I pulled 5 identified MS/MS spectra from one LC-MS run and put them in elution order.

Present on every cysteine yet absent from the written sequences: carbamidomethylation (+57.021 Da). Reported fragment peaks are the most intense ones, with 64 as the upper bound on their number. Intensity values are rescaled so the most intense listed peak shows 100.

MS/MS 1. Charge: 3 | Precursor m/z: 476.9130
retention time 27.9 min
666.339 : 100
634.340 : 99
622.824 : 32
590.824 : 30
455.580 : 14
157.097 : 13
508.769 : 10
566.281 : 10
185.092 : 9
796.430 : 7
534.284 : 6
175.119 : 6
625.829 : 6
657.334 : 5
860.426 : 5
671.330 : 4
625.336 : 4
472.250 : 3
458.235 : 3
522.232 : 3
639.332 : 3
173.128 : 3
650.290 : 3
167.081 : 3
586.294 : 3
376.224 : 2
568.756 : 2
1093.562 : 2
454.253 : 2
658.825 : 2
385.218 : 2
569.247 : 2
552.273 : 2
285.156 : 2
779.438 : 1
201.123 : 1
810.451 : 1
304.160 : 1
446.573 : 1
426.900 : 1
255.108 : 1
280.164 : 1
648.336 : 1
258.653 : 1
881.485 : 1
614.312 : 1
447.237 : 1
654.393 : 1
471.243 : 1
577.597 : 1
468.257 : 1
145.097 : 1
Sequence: PSLDRPIQAM[Oxidation]ER
Certainty: very high
What each peak is: 157.097 is a(2), 167.081 is b(2)-H2O, 173.128 is int(SL-CO), 175.119 is y(1), 185.092 is b(2), 201.123 is int(SL), 280.164 is b(3)-H2O, 285.156 is b(5)++, 304.160 is y(2), 385.218 is int(LDR), 454.253 is b(8)++, 455.580 is p-CH4SO+++, 458.235 is y(4)-CH4SO, 472.250 is int(SLDR), 508.769 is y(8)++, 522.232 is y(4), 534.284 is y(9)-CH4SO++, 552.273 is b(5)-NH3, 566.281 is y(9)++, 586.294 is y(5)-CH4SO, 590.824 is y(10)-CH4SO++, 614.312 is y(10)-NH3++, 622.824 is y(10)++, 634.340 is y(11)-CH4SO++, 650.290 is y(5), 657.334 is y(11)-H2O++, 666.339 is y(11)++, 779.438 is b(7), 796.430 is y(7)-CH4SO, 860.426 is y(7)

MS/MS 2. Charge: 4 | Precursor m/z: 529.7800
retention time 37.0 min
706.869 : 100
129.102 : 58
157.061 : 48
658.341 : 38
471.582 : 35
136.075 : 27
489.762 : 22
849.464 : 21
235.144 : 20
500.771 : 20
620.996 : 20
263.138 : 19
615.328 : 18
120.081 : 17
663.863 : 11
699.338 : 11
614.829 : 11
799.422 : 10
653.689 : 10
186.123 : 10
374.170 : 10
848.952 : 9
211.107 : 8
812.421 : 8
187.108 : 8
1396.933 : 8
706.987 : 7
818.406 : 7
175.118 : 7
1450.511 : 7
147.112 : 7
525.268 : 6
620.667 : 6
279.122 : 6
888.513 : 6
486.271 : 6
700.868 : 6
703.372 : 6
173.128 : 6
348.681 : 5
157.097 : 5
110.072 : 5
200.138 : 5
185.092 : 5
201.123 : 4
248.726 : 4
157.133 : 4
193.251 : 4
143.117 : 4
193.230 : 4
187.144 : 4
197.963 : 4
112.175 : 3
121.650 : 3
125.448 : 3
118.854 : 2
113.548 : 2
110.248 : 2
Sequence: [Acetyl]-DVYVGKPSLDRPIQAMER
Certainty: very high
What each peak is: 136.075 is imm Y, 175.118 is y(1), 471.582 is y(12)+++, 500.771 is y(8)++, 525.268 is p-H2O++++, 614.829 is y(10)++, 620.667 is y(16)+++, 653.689 is y(17)+++, 658.341 is y(11)++, 706.869 is y(12)++, 799.422 is y(14)++, 848.952 is y(15)++

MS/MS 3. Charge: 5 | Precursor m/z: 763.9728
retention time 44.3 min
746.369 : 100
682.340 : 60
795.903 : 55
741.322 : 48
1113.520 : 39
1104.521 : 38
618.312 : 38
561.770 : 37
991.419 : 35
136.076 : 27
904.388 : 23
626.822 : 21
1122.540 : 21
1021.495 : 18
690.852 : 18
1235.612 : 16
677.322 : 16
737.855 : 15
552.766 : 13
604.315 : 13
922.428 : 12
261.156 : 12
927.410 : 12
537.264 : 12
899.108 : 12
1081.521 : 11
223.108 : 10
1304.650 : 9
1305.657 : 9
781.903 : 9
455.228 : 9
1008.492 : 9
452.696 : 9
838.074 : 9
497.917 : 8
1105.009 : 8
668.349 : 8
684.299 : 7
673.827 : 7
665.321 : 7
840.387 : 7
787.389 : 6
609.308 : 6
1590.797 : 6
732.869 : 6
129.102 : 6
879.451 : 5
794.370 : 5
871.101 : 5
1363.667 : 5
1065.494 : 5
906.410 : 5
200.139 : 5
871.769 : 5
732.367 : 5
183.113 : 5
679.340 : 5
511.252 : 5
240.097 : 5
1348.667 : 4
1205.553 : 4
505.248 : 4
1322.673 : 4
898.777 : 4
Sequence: SGLFHSHLENLQQVPTSELHEQVTLSYGM[Oxidation]FENK
Certainty: very high
What each peak is: 129.102 is y(1)-H2O, 136.076 is imm Y, 261.156 is y(2), 452.696 is y(7)++, 455.228 is b(12)+++, 497.917 is b(13)+++, 537.264 is y(4), 561.770 is b(10)++, 609.308 is b(11)-H2O++, 618.312 is b(11)++, 665.321 is int(PTSELH), 673.827 is b(12)-NH3++, 677.322 is y(6)-CH4SO, 682.340 is b(12)++, 684.299 is y(5), 737.855 is b(13)-NH3++, 741.322 is y(6), 746.369 is b(13)++, 787.389 is b(14)-NH3++, 795.903 is b(14)++, 838.074 is b(22)+++, 840.387 is y(7)-CH4SO, 871.101 is b(23)+++, 879.451 is b(8), 898.777 is y(23)+++, 899.108 is y(23)+++ isotope, 904.388 is y(7), 991.419 is y(8), 1008.492 is b(9), 1081.521 is y(19)-CH4SO++, 1105.009 is y(19)-NH3++, 1113.520 is y(19)++, 1122.540 is b(10), 1205.553 is y(10), 1235.612 is b(11), 1363.667 is b(12), 1590.797 is b(14)

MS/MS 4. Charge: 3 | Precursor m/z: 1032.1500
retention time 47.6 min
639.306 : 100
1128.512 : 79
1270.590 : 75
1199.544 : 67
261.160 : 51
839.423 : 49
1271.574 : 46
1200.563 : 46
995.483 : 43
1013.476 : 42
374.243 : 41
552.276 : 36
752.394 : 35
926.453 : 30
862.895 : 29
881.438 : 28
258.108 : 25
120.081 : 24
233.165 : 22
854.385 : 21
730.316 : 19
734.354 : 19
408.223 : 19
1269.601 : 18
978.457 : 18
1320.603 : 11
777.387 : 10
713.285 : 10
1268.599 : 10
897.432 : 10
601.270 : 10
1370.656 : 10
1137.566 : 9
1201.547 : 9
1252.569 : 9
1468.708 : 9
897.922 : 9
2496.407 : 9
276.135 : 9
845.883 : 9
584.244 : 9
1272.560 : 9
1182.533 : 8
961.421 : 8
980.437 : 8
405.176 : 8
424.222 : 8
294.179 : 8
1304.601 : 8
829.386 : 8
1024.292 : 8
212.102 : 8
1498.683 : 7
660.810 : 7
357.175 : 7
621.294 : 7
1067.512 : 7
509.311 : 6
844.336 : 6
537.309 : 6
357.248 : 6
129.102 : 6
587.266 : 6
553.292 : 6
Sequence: FLLYTNENPNNFQEVAADSSSISGSNFK via the M+1 peak
Certainty: high
What each peak is: 120.081 is imm F, 129.102 is y(1)-H2O, 212.102 is int(NP), 233.165 is a(2), 258.108 is int(QE), 261.160 is b(2), 276.135 is int(FQ), 294.179 is y(2), 357.175 is int(QEV), 374.243 is b(3), 405.176 is int(FQE), 408.223 is y(3), 509.311 is a(4), 537.309 is b(4), 552.276 is y(5), 601.270 is int(PNNFQ), 621.294 is y(6)-H2O, 639.306 is y(6), 730.316 is int(PNNFQE), 752.394 is b(6), 839.423 is y(8), 881.438 is b(7), 926.453 is y(9), 978.457 is b(8)-NH3, 995.483 is b(8), 1013.476 is y(10), 1128.512 is y(11), 1182.533 is y(12)-NH3, 1199.544 is y(12), 1252.569 is y(13)-H2O, 1270.590 is y(13), 1320.603 is b(11), 1498.683 is y(15)

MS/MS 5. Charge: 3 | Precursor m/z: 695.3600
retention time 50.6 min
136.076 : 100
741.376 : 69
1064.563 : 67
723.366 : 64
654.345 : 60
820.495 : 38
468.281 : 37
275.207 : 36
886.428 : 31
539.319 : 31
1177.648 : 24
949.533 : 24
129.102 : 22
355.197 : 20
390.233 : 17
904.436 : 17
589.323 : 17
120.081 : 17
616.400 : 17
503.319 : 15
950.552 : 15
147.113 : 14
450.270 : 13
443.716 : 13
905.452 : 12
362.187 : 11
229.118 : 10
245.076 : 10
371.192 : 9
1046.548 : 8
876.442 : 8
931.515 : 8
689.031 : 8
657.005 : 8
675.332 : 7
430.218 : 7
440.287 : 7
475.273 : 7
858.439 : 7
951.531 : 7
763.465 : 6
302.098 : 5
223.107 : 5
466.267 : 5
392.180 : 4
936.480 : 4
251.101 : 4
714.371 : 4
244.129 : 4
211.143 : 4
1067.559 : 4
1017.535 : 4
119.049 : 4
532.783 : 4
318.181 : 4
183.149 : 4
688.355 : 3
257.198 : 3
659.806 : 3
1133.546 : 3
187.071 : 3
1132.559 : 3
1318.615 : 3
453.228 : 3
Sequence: [Carbamyl]-LGGSLADSYLDEGFLLDKK
Certainty: very high
What each peak is: 120.081 is imm F, 129.102 is a(1), 136.076 is imm Y, 147.113 is y(1), 187.071 is int(AD), 223.107 is int(SY-CO), 229.118 is int(LD), 244.129 is int(DK), 245.076 is int(DE), 251.101 is int(SY), 257.198 is y(2)-H2O, 275.207 is y(2), 302.098 is int(DEG), 318.181 is int(GFL), 390.233 is y(3), 392.180 is int(YLD), 466.267 is y(8)-H2O++, 475.273 is y(8)++, 503.319 is y(4), 532.783 is y(9)++, 589.323 is y(10)++, 616.400 is y(5), 714.371 is y(12)++, 763.465 is y(6), 820.495 is y(7), 931.515 is y(8)-H2O, 949.533 is y(8), 1046.548 is y(9)-H2O, 1064.563 is y(9), 1177.648 is y(10)

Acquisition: Species: Homo sapiens. Proteins were digested with trypsin. Fragment ions were generated by HCD.